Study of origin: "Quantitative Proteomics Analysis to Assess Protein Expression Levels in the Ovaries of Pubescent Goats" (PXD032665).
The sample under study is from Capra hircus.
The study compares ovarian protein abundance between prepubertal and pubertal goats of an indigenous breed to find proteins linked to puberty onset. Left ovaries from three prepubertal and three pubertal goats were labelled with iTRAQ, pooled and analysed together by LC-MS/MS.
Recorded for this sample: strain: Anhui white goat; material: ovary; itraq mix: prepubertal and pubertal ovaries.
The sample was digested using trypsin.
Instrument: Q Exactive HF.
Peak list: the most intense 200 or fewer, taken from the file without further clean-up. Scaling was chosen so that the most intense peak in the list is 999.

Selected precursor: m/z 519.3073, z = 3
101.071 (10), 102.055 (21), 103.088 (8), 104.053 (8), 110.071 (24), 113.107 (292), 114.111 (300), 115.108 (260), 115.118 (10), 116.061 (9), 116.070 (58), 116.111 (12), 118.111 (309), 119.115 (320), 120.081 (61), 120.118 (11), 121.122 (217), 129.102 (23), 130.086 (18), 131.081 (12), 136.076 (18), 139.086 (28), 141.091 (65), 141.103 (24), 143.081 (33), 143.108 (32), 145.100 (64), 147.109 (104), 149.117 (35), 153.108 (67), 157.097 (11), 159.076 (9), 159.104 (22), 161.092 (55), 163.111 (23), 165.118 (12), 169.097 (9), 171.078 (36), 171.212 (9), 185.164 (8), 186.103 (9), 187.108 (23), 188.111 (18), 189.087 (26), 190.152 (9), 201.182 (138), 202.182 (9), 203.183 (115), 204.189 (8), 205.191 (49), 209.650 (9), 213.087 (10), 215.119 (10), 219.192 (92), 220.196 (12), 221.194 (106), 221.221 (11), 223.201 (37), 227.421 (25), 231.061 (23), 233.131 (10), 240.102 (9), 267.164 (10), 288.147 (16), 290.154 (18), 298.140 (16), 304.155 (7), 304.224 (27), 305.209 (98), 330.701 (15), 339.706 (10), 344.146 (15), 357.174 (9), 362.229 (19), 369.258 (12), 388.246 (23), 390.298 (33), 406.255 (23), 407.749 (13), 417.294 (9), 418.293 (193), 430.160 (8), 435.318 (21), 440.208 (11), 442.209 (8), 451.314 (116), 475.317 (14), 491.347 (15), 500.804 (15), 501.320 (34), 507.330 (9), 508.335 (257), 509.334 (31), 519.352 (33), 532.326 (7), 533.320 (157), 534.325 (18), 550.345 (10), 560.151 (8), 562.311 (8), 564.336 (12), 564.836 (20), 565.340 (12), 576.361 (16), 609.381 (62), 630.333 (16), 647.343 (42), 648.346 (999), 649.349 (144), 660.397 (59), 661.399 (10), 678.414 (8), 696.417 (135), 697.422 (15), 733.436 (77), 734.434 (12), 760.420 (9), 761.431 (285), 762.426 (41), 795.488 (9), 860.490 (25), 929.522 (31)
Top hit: (+304.21)-LDDLVSTGK(+304.21)
Match confidence: 99%
Mods: an iTRAQ 8-plex tag on the N-terminus and an iTRAQ 8-plex tag on K9; Mass error: -5.0 ppm; Matched intensity: 68%; Bonds covered: 8 of 8; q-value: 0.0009; Neutral mass: 1554.900 Da; Stretches of unproven order: none
Annotation:
b3 648.346
reporter ion 119.115
reporter ion 118.111
reporter ion 114.111
reporter ion 113.107
b4 761.431
reporter ion 115.108
y2 508.335
reporter ion 121.122
b1 418.293
b2 533.320
b3 13C 649.349
y4 696.417
y1 451.314
tag ion 305.209
a4 733.436
y3 609.381
internal ST-CO 161.092
a1 390.298
y2 13C 509.334
b6-H2O 929.522
internal ST 189.087
b5 860.490
internal DD 231.061
internal VS 187.108
b2 13C 534.325
b3-H2O 630.333
y4 13C 697.422
internal TG-CO 131.081
a4 13C 734.434
reporter ion 116.111
reporter ion 120.118
reporter ion 115.118
y4-H2O²⁺ 339.706
internal TG 159.076
y5 795.488
internal VS-H2O 169.097